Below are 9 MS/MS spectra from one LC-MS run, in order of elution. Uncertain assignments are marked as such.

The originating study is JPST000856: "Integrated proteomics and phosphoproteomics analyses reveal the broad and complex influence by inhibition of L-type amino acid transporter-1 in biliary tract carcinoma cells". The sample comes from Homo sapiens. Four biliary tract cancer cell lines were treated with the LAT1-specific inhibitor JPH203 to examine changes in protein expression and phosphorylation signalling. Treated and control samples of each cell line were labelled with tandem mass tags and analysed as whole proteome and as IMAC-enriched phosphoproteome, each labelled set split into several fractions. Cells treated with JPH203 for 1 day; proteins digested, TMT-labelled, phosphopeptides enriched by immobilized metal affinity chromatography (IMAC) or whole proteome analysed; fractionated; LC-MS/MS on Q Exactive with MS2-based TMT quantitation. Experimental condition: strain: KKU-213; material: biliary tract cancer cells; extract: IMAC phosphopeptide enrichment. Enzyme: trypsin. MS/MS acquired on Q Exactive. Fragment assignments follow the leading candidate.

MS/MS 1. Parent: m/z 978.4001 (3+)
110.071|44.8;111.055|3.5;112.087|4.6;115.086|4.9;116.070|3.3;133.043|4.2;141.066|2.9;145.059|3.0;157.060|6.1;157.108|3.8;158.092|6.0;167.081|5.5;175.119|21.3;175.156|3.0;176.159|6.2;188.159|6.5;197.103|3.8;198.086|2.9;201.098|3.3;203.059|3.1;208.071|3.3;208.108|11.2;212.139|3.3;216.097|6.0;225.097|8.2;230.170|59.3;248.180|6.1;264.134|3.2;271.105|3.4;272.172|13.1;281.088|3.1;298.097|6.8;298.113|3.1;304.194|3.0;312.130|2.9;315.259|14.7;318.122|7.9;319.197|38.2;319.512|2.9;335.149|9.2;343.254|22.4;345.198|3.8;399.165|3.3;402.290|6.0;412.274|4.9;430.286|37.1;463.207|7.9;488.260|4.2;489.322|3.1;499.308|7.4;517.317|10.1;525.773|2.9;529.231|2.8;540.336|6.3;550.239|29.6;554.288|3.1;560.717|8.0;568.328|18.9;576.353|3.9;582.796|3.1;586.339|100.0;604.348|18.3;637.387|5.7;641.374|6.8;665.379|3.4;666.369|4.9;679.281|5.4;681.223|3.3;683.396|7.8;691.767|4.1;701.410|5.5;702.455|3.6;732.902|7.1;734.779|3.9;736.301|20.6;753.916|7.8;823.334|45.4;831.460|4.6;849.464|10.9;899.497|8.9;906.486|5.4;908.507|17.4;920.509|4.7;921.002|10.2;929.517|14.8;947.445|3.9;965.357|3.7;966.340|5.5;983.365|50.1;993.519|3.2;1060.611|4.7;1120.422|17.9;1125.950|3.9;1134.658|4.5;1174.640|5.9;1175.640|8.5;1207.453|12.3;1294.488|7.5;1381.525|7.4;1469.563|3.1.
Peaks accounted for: 586.339 [b4-H2O]; 230.170 [intact tag]; 983.365 [y8]; 823.334 [y7]; 110.071 [imm(H)]; 430.286 [b2]; 550.239 [y4]; 343.254 [b1]; 175.119 [y1]; 736.301 [y6]; 604.348 [b4]; 1120.422 [y9]; 315.259 [a1]; 1207.453 [y10]; 517.317 [b3]; 335.149 [y2]; 225.097 [int SH]; 560.717 [y9²⁺]; 463.207 [y3]; 318.122 [y2-NH3]; 683.396 [b5-H2O]; 1294.488 [y11]; 1381.525 [y12]; 499.308 [b3-H2O]; 298.097 [int HC[Carbamidomethyl]]; 216.097 [int SQ]; 402.290 [a2]; 158.092 [y1-NH3]; 966.340 [y8-NH3]; 679.281 [y5]; 412.274 [b2-H2O]; 112.087 [imm(R-NH3)]; 133.043 [imm(C(cam))]; 947.445 [b7-H2O]; 734.779 [y13²⁺]; 576.353 [a4]; 197.103 [int SH-CO]; 157.108 [y1-H2O]; 965.357 [y8-H2O]; 489.322 [a3]; 145.059 [int GS]; 198.086 [int SQ-H2O]; 312.130 [int SSH]
Call: [TMT6plex]-LSSSPPS[Phospho]GSGGGGGASSSSHC[Carbamidomethyl]SGESQC[Carbamidomethyl]R (more likely than not, 65%); alternatively [TMT6plex]-LSSSPPSGS[Phospho]GGGGGASSSSHC[Carbamidomethyl]SGESQC[Carbamidomethyl]R (less likely, 25%)

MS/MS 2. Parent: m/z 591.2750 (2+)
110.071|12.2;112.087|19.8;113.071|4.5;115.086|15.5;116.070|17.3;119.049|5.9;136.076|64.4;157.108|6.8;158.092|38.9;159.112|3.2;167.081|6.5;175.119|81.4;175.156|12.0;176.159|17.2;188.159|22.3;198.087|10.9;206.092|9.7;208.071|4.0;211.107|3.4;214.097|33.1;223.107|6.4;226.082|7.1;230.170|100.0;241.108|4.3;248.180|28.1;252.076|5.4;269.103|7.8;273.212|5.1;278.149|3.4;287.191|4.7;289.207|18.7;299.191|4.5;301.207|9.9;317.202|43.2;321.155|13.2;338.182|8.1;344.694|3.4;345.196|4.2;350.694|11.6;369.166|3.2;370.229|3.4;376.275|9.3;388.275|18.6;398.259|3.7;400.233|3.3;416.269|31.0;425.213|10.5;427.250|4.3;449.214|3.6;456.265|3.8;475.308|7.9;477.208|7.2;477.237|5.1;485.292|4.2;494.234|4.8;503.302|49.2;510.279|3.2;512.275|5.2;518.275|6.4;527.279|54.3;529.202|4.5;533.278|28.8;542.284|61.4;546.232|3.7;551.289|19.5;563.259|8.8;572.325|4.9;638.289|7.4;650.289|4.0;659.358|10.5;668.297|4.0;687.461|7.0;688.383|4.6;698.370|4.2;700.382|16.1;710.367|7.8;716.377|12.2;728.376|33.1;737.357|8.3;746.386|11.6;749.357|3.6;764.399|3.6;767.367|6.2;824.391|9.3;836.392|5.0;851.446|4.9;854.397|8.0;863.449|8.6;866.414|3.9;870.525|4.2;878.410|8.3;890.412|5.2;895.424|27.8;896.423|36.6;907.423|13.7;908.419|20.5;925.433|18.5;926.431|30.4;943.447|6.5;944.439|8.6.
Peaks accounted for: 230.170 [intact tag]; 175.119 [y1]; 136.076 [imm(Y)]; 542.284 [precursor-H3PO4²⁺]; 503.302 [b3]; 317.202 [b1]; 158.092 [y1-NH3]; 416.269 [b2]; 112.087 [imm(R-NH3)]; 289.207 [a1]; 388.275 [a2]; 321.155 [y2-NH3]; 746.386 [b6-H3PO4]; 659.358 [b5-H3PO4]; 425.213 [y3]; 338.182 [y2]; 475.308 [a3]; 157.108 [y1-H2O]; 767.367 [y7-H3PO4]; 572.325 [b4-H2O]; 494.234 [y4-H3PO4]; 485.292 [b3-H2O]; 668.297 [y6-H3PO4]; 398.259 [b2-H2O]
Call: [TMT6plex]-SVSSS[Phospho]SYR (more likely than not, 80%); alternatively [TMT6plex]-SVSS[Phospho]SSYR (less likely, 15%)

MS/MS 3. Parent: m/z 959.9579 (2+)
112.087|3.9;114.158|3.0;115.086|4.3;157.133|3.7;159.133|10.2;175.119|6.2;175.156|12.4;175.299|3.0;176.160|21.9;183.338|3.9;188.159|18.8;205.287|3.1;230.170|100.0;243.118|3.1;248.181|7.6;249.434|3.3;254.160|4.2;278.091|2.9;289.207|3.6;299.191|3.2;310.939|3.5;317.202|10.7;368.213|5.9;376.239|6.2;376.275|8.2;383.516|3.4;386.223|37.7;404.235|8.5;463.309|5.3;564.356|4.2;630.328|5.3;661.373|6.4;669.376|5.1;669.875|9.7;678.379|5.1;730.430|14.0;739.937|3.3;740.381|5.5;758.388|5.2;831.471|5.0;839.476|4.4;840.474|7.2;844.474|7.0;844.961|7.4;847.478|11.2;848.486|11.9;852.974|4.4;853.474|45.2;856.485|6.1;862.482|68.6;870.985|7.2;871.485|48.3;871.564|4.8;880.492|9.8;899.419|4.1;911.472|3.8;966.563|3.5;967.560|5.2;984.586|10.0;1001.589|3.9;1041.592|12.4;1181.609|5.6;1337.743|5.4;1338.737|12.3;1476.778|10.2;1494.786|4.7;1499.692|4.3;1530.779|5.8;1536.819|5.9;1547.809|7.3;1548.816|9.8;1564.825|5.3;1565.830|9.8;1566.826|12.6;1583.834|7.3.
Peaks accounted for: 230.170 [intact tag]; 386.223 [b2-H3PO4]; 730.430 [y5-H3PO4]; 317.202 [b1]; 376.275 [y1]; 740.381 [b5-H3PO4]; 1337.743 [y10-H3PO4]; 463.309 [y2]; 669.376 [y10-H3PO4²⁺]; 564.356 [y3]; 112.087 [imm(R-NH3)]; 289.207 [a1]
Call: [TMT6plex]-SS[Phospho]PEQPRPS[Phospho]TSK[TMT6plex] (highly likely, 85%)

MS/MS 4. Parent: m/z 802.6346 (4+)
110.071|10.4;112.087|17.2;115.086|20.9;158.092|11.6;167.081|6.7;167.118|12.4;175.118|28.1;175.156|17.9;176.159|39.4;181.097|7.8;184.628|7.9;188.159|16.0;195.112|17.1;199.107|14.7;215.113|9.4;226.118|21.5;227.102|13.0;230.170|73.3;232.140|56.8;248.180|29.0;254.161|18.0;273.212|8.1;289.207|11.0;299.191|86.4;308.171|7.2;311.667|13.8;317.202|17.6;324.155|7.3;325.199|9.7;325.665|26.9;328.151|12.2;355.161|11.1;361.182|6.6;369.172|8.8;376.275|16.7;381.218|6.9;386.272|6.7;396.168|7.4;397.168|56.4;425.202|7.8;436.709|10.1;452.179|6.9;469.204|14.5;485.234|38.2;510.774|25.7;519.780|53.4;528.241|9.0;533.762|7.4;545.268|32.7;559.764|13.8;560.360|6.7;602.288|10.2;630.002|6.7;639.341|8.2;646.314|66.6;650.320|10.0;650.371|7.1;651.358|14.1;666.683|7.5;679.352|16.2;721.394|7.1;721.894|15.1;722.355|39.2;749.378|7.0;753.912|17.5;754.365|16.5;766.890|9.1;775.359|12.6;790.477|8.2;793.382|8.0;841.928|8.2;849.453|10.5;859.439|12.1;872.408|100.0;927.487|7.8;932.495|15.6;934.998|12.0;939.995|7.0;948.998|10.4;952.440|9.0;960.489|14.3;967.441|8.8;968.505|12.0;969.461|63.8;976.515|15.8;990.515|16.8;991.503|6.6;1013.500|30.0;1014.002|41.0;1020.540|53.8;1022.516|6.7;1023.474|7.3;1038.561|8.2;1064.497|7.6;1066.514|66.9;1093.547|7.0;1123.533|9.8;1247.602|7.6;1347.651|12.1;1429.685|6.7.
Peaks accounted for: 872.408 [y8]; 230.170 [intact tag]; 1066.514 [y10]; 646.314 [y6]; 969.461 [y9]; 232.140 [y2]; 397.168 [b1]; 1020.540 [b7-H3PO4]; 722.355 [int PRPQQD]; 485.234 [y9²⁺]; 545.268 [y5]; 175.118 [y1]; 325.665 [b3²⁺]; 510.774 [b7-H3PO4²⁺]; 226.118 [int PQ]; 254.161 [int PR]; 112.087 [imm(R-NH3)]; 195.112 [int PP]; 679.352 [int PARPQE]; 199.107 [int PT]; 469.204 [int PQQD]; 559.764 [b7²⁺]; 227.102 [int EP]; 775.359 [y7]; 167.118 [int PP-CO]; 328.151 [int EPT]; 1347.651 [y13-CH4SO]; 158.092 [y1-NH3]; 355.161 [int PQE]; 948.998 [b15-H3PO4²⁺]; 436.709 [y8²⁺]; 650.320 [b3]; 325.199 [b4-H3PO4²⁺]; 215.113 [y2-NH3]; 528.241 [y5-NH3]; 952.440 [y9-NH3]; 369.172 [a1]; 425.202 [int PPET]; 181.097 [y3²⁺]; 533.762 [y10²⁺]; 324.155 [int PPE]; 721.394 [b11-H3PO4²⁺]; 1022.516 [b16-H3PO4²⁺]; 361.182 [y3]
Call: [TMT6plex]-S[Phospho]PRPQQDPARPQEPTM[Oxidation]PPPETPSEGR (almost certain, 99%)

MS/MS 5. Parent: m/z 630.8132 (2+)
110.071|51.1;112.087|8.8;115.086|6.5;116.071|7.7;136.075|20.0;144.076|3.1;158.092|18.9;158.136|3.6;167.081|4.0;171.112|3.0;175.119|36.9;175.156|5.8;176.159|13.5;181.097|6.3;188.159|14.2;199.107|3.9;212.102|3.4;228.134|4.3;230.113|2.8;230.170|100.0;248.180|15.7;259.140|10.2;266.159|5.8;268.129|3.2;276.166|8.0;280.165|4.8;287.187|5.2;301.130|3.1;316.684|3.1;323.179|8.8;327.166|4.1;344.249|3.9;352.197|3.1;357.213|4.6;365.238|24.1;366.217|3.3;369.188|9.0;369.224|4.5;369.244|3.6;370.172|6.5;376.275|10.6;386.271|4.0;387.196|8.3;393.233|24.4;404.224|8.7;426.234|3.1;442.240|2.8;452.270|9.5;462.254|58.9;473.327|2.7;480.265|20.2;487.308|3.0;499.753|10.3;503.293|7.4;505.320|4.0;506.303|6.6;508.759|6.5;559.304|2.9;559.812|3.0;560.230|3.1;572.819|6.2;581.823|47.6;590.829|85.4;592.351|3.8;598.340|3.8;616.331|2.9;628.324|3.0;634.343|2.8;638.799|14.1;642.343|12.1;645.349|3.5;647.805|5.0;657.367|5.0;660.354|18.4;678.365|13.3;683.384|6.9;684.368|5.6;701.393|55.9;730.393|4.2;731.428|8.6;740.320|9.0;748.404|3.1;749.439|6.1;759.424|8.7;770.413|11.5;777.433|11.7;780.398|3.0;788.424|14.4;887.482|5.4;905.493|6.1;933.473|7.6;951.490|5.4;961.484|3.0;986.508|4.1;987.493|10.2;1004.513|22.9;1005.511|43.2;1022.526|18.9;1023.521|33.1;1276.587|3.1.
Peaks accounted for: 230.170 [intact tag]; 462.254 [b2-H3PO4]; 701.393 [y6]; 581.823 [precursor-H3PO4²⁺]; 175.119 [y1]; 393.233 [b1]; 365.238 [a1]; 136.075 [imm(Y)]; 158.092 [y1-NH3]; 660.354 [b4-H3PO4]; 770.413 [y7-H3PO4]; 259.140 [y2-NH3]; 740.320 [b4-H2O]; 112.087 [imm(R-NH3)]; 404.224 [y3]; 759.424 [b5-H3PO4]; 387.196 [y3-NH3]; 276.166 [y2]; 503.293 [y4]; 683.384 [y6-H2O]; 684.368 [y6-NH3]; 887.482 [b6-H3PO4]; 560.230 [b2]; 426.234 [int PTVQ]; 559.304 [b3-H3PO4]
Call: [TMT6plex]-YS[Phospho]PTVQTR (almost certain, 99%)

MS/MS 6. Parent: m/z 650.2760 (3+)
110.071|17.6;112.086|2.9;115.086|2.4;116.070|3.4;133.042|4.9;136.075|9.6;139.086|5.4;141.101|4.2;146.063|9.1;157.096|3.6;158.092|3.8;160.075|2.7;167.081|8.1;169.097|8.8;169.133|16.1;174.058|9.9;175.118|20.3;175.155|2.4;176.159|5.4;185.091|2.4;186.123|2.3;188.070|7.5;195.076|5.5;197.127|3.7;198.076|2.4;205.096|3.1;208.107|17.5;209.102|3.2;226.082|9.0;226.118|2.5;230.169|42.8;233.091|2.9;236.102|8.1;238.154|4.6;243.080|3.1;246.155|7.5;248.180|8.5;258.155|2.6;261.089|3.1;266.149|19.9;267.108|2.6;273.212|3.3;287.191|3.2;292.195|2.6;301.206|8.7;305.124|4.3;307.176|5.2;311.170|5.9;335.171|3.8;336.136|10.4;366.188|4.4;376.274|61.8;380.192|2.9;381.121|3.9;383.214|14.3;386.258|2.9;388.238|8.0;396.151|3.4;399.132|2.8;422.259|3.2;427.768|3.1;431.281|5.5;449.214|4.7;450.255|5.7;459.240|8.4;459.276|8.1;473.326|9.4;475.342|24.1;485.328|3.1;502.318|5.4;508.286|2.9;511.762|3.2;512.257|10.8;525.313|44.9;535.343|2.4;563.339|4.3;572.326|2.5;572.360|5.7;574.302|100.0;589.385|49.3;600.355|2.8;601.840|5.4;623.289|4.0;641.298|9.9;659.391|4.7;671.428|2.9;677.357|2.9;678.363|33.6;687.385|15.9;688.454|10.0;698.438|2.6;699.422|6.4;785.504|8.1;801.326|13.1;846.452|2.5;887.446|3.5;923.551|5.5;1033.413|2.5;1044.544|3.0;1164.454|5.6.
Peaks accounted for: 574.302 [b4]; 230.169 [intact tag]; 175.118 [y1]; 110.071 [imm(H)]; 687.385 [b5]; 383.214 [y3]; 801.326 [y6]; 512.257 [y4]; 641.298 [y5]; 136.075 [imm(Y)]; 301.206 [b1]; 459.276 [b3]; 388.238 [b2]; 246.155 [y2]; 1164.454 [y9-H3PO4]; 431.281 [a3]; 133.042 [imm(C(cam))]; 659.391 [a5]; 366.188 [y3-NH3]; 623.289 [y5-H2O]; 158.092 [y1-NH3]; 887.446 [b7-H3PO4]; 396.151 [int EEH]; 273.212 [a1]; 112.086 [imm(R-NH3)]; 1033.413 [y8-H3PO4]
Call: [TMT6plex]-ASADLMS[Phospho]YC[Carbamidomethyl]EEHAR (almost certain, 98%)

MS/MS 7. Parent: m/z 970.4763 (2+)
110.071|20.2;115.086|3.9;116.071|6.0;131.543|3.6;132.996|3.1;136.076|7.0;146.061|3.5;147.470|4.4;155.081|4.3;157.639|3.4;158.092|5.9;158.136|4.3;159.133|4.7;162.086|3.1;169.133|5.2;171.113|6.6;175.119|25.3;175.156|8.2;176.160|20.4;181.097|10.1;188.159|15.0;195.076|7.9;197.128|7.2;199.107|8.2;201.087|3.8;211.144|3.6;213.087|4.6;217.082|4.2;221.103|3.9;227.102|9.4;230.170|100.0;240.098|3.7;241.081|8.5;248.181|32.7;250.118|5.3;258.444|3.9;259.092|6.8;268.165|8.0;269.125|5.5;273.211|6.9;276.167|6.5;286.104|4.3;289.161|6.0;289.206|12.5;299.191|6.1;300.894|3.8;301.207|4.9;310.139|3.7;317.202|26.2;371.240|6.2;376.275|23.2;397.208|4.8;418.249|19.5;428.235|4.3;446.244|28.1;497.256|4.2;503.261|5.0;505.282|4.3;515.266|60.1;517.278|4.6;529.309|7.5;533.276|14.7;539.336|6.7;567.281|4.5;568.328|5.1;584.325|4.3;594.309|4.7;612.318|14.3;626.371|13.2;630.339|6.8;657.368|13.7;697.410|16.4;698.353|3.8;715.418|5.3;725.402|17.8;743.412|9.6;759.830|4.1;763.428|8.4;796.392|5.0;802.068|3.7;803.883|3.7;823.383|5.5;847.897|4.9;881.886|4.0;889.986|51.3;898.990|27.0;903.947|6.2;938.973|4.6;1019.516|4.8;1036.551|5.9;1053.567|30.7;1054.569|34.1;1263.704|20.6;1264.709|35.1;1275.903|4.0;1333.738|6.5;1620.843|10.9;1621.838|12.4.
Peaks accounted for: 230.170 [intact tag]; 515.266 [b3-H3PO4]; 1054.569 [y10-CH4SO isotope]; 1053.567 [y10-CH4SO]; 446.244 [b2]; 317.202 [b1]; 175.119 [y1]; 1263.704 [y12-CH4SO]; 418.249 [a2]; 725.402 [b5-H3PO4]; 612.318 [b4-H3PO4]; 657.368 [y6-CH4SO]; 289.206 [a1]; 268.165 [int PVA]; 529.309 [y5-CH4SO]; 371.240 [y3-CH4SO]; 158.092 [y1-NH3]; 823.383 [b5]; 397.208 [int PVAE]; 428.235 [b2-H2O]
Call: [TMT6plex]-SES[Phospho]PIPVAEQGTLM[Oxidation]R (about even, 55%); alternatively [TMT6plex]-SESPIPVAEQGT[Phospho]LM[Oxidation]R (about even, 40%)

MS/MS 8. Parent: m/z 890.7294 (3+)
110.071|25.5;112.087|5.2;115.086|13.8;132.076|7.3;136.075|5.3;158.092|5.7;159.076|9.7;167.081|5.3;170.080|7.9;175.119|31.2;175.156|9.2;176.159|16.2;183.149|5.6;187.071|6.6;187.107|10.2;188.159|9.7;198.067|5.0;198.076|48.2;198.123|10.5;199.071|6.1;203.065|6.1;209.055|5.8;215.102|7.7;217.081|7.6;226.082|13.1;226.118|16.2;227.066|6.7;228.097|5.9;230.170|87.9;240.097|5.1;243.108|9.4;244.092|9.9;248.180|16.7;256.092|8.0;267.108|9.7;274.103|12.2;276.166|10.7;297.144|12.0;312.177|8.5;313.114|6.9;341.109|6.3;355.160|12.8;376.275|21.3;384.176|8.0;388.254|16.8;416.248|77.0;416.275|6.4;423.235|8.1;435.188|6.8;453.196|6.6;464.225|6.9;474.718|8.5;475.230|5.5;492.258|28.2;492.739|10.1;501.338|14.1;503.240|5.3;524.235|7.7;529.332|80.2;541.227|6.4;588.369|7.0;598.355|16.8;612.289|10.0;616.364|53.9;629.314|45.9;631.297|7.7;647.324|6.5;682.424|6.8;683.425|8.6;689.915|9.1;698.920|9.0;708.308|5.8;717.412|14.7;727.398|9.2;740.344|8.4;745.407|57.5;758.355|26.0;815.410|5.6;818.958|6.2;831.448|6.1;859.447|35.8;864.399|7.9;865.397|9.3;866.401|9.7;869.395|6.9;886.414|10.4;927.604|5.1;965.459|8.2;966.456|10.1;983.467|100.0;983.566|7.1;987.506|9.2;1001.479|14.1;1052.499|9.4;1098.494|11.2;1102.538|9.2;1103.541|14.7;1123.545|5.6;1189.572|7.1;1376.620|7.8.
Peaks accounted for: 983.467 [y8-H3PO4]; 230.170 [intact tag]; 529.332 [b2]; 416.248 [b1]; 745.407 [b4]; 616.364 [b3]; 629.314 [y5-H3PO4]; 859.447 [b5]; 175.119 [y1]; 492.258 [y4-H3PO4]; 758.355 [y6-H3PO4]; 110.071 [imm(H)]; 598.355 [b3-H2O]; 388.254 [a1]; 226.118 [int PQ]; 717.412 [a4]; 501.338 [a2]; 226.082 [int EN-H2O]; 355.160 [int PQE]; 274.103 [int DSA]; 1098.494 [y9-H3PO4]; 276.166 [y2]; 198.123 [int PQ-CO]; 886.414 [y7-H3PO4]; 187.107 [int DV-CO]; 244.092 [int EN]; 267.108 [int EH]; 159.076 [int SA]; 243.108 [int NQ]; 727.398 [b4-H2O]; 987.506 [b6]; 1102.538 [b7]; 423.235 [y3]; 256.092 [int DSA-H2O]; 215.102 [int DV]; 217.081 [int SE]; 1189.572 [b8]; 588.369 [a3]; 187.071 [int AD]; 541.227 [y8²⁺]; 199.071 [int SE-H2O]; 203.065 [int DS]; 158.092 [y1-NH3]; 112.087 [imm(R-NH3)]
Call: [TMT6plex]-WISENQDSADVDPQEHS[Phospho]FTR (almost certain, 98%)

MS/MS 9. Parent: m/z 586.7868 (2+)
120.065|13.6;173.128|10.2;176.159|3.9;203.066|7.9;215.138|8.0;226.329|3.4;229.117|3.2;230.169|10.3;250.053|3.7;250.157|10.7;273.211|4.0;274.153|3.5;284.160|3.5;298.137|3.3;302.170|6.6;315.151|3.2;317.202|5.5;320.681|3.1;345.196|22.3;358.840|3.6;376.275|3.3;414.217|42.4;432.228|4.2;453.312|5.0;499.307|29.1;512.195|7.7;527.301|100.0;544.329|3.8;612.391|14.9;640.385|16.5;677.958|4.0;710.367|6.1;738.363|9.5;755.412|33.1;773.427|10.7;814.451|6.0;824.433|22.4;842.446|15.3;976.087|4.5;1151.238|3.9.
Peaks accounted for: 527.301 [b3-H3PO4]; 414.217 [b2-H3PO4]; 755.412 [b5-H3PO4]; 345.196 [b1]; 640.385 [b4-H3PO4]; 842.446 [b6-H3PO4]; 120.065 [y1]; 230.169 [intact tag]; 738.363 [b4]; 215.138 [y2-H2O]; 203.066 [int DS]; 512.195 [b2]; 302.170 [y3-H2O]; 710.367 [a4]; 317.202 [a1]; 229.117 [int ID]
Call: [TMT6plex]-DS[Phospho]LIDSLT (almost certain, 99%)